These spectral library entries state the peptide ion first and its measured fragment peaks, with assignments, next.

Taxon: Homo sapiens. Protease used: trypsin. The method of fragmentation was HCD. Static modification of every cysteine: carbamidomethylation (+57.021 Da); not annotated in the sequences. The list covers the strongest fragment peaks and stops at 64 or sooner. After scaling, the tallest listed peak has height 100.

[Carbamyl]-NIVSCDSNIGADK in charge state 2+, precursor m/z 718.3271
110.07/13 115.05/27 115.09/7 120.08/4 129.10/17(y1-18)
130.09/4(y1-17) 143.12/4 147.11/10(y1) 158.06/62(b1) 158.07/3
173.13/9 185.16/6(int(IV-28)) 187.11/3(int(VS)) 198.12/3 200.14/9(int(NI-28))
201.12/5 213.16/3(int(IV)) 226.12/34 228.13/4(int(NI)) 243.15/20(a2)
244.09/4(int(GAD)) 252.11/3 262.14/8(y2) 271.14/83(b2) 295.14/3
325.19/4 333.18/2(y3) 353.18/3(b3-17) 370.21/18(b3) 375.19/3
386.15/8 390.20/32(y4) 403.18/3 488.23/4 503.28/10(y5)
512.24/19 514.21/11 544.73/3 552.75/17 591.29/8
609.29/3 609.78/13 617.33/3(y6) 618.30/53 649.28/3
677.25/7 704.36/21(y7) 705.36/3 722.38/29 724.36/3
750.34/3 819.38/16(y8) 832.44/3 833.41/7 861.40/10
979.42/16(y9) 993.44/6 1010.47/23 1048.43/3(y10-18) 1066.45/100(y10)
1121.49/5 1165.51/23(y11) 1207.59/3 1235.58/13
Confidence in the match: secure, 99%

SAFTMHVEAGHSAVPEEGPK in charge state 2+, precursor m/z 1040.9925
244.16/5(y2) 297.78/2 301.18/18(y3) 334.59/3 348.12/2
389.18/5(b4-18) 407.19/3(b4) 412.22/4(y4-18) 413.16/3(int(PEEG)) 430.23/15(y4)
457.19/3 631.00/3 638.31/6(y6-18) 647.29/12(a6) 652.30/3
656.22/5 656.33/100(y6) 675.29/23(b6) 746.37/5 755.39/10(y7)
762.51/4 772.37/14(y15^2+) 772.87/15(y15^2+ iso1) 774.37/23(b7) 775.35/12
826.42/6(y8) 888.41/6(y17^2+) 903.40/14(b8) 905.41/4 913.45/16(y9)
962.45/4 974.44/5(b9) 1019.46/4 1024.77/4 1030.48/4
1031.97/6(prec-18^2+) 1032.48/28(prec-17^2+) 1036.73/11 1036.99/5 1050.52/5(y10)
1107.54/21(y11) 1168.51/10(b11) 1178.57/18(y12) 1271.65/4 1272.64/4
1307.62/24(y13) 1308.63/34(y13 iso1) 1309.59/15 1326.57/16(b13) 1397.64/5
1406.69/18(y14) 1407.70/19(y14 iso1) 1408.64/5 1425.66/43(b14) 1426.65/48
1543.73/16(y15) 1609.01/4
Confidence in the match: secure, 99%

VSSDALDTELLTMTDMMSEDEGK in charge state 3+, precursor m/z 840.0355
173.13/7 201.12/10 204.13/24(y2) 205.10/8 217.08/7(int(DT))
226.12/17 244.17/6 315.17/17(y3-18) 333.18/16(y3) 348.12/9(int(MTD))
373.17/9 448.21/30(y4) 459.21/8(int(LDTE)) 460.21/8(b5) 502.21/25
573.29/21(b6) 577.24/28(y5) 601.29/7 623.32/8 664.28/96(y6)
688.32/8(b7) 703.40/31 777.30/6(y7-18) 777.90/8 795.32/74(y7)
816.48/9 845.39/7 857.45/6 873.50/27 874.52/7
900.39/17(b9-18) 918.40/33(b9) 919.42/16 926.36/50(y8) 932.42/9
943.42/7 955.51/8 974.54/7 1008.53/8 1013.49/18(b10-18)
1029.54/7 1031.48/41(b10) 1041.38/70(y9) 1045.50/15 1056.52/15
1059.53/8 1061.59/9 1063.59/9 1066.56/7 1128.56/10
1137.58/8 1142.44/100(y10) 1144.41/8 1186.62/7 1211.60/8
1212.61/18 1227.61/24(b12-18) 1228.63/17 1256.45/8(y11-17) 1273.48/38(y11)
1356.51/16(y12-18) 1374.52/45(y12) 1469.61/9(y13-18) 1471.60/7
Confidence in the match: secure, 99%

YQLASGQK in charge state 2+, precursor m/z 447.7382
101.07/12(imm. Q) 102.06/8 110.07/15 120.08/6 127.09/2
128.07/2 129.07/8 129.10/62(y1-18) 130.09/15(y1-17) 136.08/47(imm. Y)
145.06/5 147.11/24(y1) 149.02/9 149.04/7 152.07/3
157.13/4 159.08/6 167.06/19 175.12/11 181.10/13
183.11/4 185.13/5 186.09/2 187.14/2 193.10/7
195.11/5 197.13/3 199.18/10 201.12/9 209.09/8
210.12/5(y4^2+) 216.10/3(int(ASG)) 223.06/10 225.04/8 226.12/17
240.13/7 244.13/9 248.16/6 257.16/5(y2-18) 258.14/12(y2-17)
273.12/6(int(SGQ)) 275.17/3(y2) 292.13/13(b2) 332.19/15(y3) 343.02/8
344.99/6 359.03/23 360.03/25 361.03/100 375.23/3
401.22/2(y4-18) 419.22/42(y4) 431.09/6 463.21/8 490.26/28(y5)
499.92/4 518.23/5 535.25/8 603.35/17(y6) 648.33/3
649.25/8 714.38/7(y7-17) 731.40/3(y7) 894.46/3
Confidence in the match: secure, 99%